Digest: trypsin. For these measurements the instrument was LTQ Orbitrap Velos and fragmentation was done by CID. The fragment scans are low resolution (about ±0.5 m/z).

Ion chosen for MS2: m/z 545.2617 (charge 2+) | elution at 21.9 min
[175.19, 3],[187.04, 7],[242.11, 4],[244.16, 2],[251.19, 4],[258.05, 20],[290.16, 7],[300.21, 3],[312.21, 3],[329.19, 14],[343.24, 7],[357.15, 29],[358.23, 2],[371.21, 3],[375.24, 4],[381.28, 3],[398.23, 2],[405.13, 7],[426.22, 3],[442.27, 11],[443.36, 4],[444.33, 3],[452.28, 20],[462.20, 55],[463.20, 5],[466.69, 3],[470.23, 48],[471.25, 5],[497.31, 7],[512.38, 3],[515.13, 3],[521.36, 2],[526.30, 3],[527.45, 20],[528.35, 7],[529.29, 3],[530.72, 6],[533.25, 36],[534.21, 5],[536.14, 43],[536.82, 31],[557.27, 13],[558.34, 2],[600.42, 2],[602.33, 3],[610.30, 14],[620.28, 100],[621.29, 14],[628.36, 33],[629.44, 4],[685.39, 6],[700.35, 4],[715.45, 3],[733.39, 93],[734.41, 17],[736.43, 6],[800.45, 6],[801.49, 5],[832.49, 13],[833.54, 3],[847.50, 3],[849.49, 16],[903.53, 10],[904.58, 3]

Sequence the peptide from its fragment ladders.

The precursor's neutral mass is 1088.509 Da, given m/z 545.2617 and charge 2+.

y ladder as read from the C-terminus, with water plus a proton (19.018) as the base:
y1 175.19: +156.17 = R
y2 290.16: +114.97 = D
y3 405.13: +114.97 = D
y4 462.20: +57.07 = G
y5 533.25: +71.05 = A
y6 620.28: +87.03 = S
y7 733.39: +113.11 = L/I
y8 832.49: +99.10 = V
y9 903.53: +71.04 = A
Subtracting the last y ion from MH+: 185.99 = perhaps W, or A + D, or E + G, or S + V (order unknown)

Reading from the N-terminal end, the b series starts at a proton (1.007):
b? 187.04: +186.03 = perhaps W, or A + D, or E + G, or S + V (order unknown)
b? 258.05: +71.01 = A
b? 357.15: +99.10 = V
b? 470.23: +113.08 = L/I
b? 557.27: +87.04 = S
b? 628.36: +71.09 = A
b? 685.39: +57.03 = G
b? 800.45: +115.06 = D
Remainder from the last b ion to MH+ minus water: 271.06 = perhaps D + R (order unknown)

These singly charged ions give only part of the sequence: [gap 186.03]AVLSAGDDR. L = Leu or Ile.

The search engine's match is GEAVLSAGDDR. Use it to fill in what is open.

GE accounts for the 186.03 gap (calc. 186.064).
Peptide mass: 1088.510 Da (calculated).

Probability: 99%
Fragment assignments: y6 at 620.28; y7 at 733.39; y4 at 462.20; b5 at 470.23; precursor-H2O++ at 536.14; y5 at 533.25; b7 at 628.36; b4 at 357.15; b5-H2O or y9++ at 452.28; b3 at 258.05; y7 isotope at 734.41; a4 at 329.19; b7-H2O at 610.30; y6 isotope at 621.29; b6 at 557.27; y8 at 832.49; a5 at 442.27; y9 at 903.53; b2 at 187.04; y3 at 405.13; y2 at 290.16; b8 at 685.39; b9 at 800.45; b5 isotope at 471.25; y4 isotope at 463.20; y5 isotope at 534.21; b7 isotope at 629.44; y6-H2O at 602.33; y5-H2O at 515.13; y9 isotope at 904.58; y8 isotope at 833.54; y1 at 175.19; b6 isotope at 558.34; b4 isotope at 358.23